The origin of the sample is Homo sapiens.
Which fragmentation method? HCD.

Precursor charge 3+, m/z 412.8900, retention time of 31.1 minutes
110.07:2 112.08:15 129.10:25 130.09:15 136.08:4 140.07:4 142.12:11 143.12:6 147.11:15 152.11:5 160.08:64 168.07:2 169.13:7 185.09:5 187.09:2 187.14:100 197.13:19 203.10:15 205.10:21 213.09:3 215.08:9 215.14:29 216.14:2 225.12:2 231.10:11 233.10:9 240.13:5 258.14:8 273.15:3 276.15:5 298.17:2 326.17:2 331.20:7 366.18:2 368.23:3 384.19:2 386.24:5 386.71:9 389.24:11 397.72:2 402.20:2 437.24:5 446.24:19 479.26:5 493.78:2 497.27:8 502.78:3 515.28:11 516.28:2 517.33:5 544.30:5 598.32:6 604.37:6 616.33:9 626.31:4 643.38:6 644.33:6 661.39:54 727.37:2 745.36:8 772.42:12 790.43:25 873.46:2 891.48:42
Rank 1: MTLTEGSKLEK (prob. 90%)
PTMs: none
Precursor error: +4.1 ppm
Cleavages seen: 9 of 10
Source protein: Enoyl-CoA hydratase, mitochondrial (ECHS1, P30084)
Species: Homo sapiens
Neutral mass: 1235.648 Da
Assigned peaks: 147.11: y1; 276.15: y2; 389.24: y3; 517.33: y4; 604.37: y5; 661.39: y6; 331.20: y6++; 790.43: y7; 891.48: y8; 446.24: y8++; 502.78: y9++; 233.10: b2; 129.10: y1-H2O; 130.09: y1-NH3; 258.14: y2-H2O; 643.38: y6-H2O; 772.42: y7-H2O; 386.71: y7-H2O++; 873.46: y8-H2O; 437.24: y8-H2O++; 493.78: y9-H2O++; 544.30: y10-H2O++; 215.08: b2-H2O; 205.10: a2; 187.14: internal TL-CO; 197.13: internal TL-H2O; 203.10: internal TE-CO; 213.09: internal TE-H2O; 215.14: internal TL; 231.10: internal TE; 273.15: internal GSK; 386.24: internal GSKL; 402.20: internal EGSK